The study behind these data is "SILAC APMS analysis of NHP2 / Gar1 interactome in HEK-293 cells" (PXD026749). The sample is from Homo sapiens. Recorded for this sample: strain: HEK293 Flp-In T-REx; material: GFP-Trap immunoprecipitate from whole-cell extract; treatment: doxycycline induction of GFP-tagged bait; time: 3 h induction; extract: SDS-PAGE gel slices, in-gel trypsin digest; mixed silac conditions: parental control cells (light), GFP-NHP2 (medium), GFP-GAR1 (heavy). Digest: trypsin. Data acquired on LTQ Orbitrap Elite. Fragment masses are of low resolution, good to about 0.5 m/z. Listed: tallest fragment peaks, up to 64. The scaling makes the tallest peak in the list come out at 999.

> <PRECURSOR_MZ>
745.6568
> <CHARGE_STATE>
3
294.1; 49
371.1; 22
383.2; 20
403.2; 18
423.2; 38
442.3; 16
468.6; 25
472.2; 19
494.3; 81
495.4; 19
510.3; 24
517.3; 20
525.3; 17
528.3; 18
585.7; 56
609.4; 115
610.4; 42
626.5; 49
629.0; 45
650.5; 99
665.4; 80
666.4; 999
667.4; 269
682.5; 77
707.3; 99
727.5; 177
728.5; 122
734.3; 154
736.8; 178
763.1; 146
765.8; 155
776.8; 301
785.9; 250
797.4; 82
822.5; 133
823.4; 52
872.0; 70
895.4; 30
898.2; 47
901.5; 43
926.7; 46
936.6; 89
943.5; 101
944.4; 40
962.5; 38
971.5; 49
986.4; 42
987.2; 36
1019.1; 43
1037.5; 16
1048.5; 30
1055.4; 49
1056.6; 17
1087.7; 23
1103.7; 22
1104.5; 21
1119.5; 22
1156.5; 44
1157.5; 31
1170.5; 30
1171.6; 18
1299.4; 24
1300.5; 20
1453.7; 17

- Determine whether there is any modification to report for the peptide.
  Yes, the peptide bears a SILAC label on K2 and a heavy SILAC label on R20.

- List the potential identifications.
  {"FK[Label:2H(4)]DDDGDEEDENGVGDAELR[Label:13C(6)]": "99%"}

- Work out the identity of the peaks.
  666.4 y6; 667.4 y6 isotope; 822.5 y8; 609.4 y5; 707.3 b12 2+; 650.5 b11 2+; 936.6 y9; 797.4 b7; 494.3 y4; 665.4 b6-NH3; 682.5 b6; 585.7 b10 2+; 823.4 y8 isotope; 971.5 b18 2+; 1055.4 b9; 1019.1 b19-H2O 2+; 610.4 y5 isotope; 962.5 b18-H2O 2+; 1170.5 b10; 510.3 b4; 1299.4 b11; 1300.5 b11 isotope; 495.4 y4 isotope; 1171.6 b10 isotope

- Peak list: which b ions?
  b4, b6, b7, b9, b10, b11, b12 and b18.

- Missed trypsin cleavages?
  No, none.

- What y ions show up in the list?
  y4, y5, y6, y8 and y9.

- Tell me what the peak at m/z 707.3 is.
  The ion b12 2+ gives the peak at m/z 707.3; it corresponds to the first 12 residues (FKDDDGDEEDEN), charge 2+.